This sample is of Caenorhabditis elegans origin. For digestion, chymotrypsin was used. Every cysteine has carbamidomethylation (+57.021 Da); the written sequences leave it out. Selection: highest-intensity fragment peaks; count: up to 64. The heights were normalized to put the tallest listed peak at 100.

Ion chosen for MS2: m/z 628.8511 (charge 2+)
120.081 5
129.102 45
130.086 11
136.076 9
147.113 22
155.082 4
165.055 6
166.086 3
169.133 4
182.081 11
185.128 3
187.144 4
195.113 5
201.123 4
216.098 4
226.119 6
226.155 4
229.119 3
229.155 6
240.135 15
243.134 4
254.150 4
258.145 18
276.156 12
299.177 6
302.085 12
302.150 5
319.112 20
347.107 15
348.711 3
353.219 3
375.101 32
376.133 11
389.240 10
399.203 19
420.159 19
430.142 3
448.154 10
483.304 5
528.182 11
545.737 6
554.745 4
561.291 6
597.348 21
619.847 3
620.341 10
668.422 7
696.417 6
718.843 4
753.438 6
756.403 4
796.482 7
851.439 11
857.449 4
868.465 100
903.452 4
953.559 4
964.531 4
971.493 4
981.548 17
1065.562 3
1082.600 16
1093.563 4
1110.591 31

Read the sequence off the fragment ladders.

The precursor sits at m/z 628.8511 with charge 2+, so the neutral mass is 1255.688 Da.

y-ion series, C-terminus onward, starting at 19.018 (water plus a proton):
y1 147.113: +128.095 = K
y2 276.156: +129.043 = E
y3 389.240: +113.084 = L/I
y5 561.291: +172.051 = possibly D + G
Last y ion to whole peptide (MH+): 695.40 = a stretch of undetermined residues

The b series is read from the N-terminus and starts from a proton (1.007):
b? 483.304: +482.297 = a stretch of undetermined residues
b? 597.348: +114.044 = N
b? 696.417: +99.069 = V
b? 753.438: +57.021 = G
b? 868.465: +115.027 = D
b? 981.548: +113.083 = L/I
b? 1110.591: +129.043 = E
Mass difference, last b ion to MH+ minus H2O: 128.09 = K

From these steps alone: [gap 482.297]NVGDLEK. Mass does not tell L from I, so L stands for either.

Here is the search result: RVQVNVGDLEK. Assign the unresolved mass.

- RVQV: calculated 482.297, observed 482.297
Peptide mass: 1255.688 Da (calculated).

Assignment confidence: 99%
Fragment annotation: 147.113 is y1, 276.156 is y2, 389.240 is y3, 561.291 is y5, 483.304 is b4, 597.348 is b5, 299.177 is b5^2, 696.417 is b6, 348.711 is b6^2, 753.438 is b7, 868.465 is b8, 981.548 is b9, 1110.591 is b10, 129.102 is y1-H2O, 130.086 is y1-NH3, 258.145 is y2-H2O, 851.439 is b8-NH3, 964.531 is b9-NH3, 1093.563 is b10-NH3, 668.422 is a6, 953.559 is a9, 1082.600 is a10, 619.847 is parent-H2O^2, 620.341 is parent-NH3^2, 201.123 is DL-CO internal, 229.119 is DL internal, 243.134 is LE internal